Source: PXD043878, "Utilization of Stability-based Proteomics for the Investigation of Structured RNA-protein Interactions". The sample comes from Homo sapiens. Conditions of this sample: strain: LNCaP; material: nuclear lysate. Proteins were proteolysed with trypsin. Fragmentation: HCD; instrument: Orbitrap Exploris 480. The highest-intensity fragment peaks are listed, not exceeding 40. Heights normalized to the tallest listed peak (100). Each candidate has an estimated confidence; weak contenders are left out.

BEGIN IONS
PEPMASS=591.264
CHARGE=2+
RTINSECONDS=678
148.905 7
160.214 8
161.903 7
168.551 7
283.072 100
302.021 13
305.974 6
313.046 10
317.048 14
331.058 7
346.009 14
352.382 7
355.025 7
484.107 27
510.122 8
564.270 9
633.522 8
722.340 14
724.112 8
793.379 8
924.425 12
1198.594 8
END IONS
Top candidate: QEMASASSSQR
Est. probability: 90%
Next best: none
Modifications: none | Matched intensity: 14% | Backbone bonds with an ion: 4 of 10
Matched peaks: 564.270 y5, 722.340 y7, 793.379 y8, 924.425 y9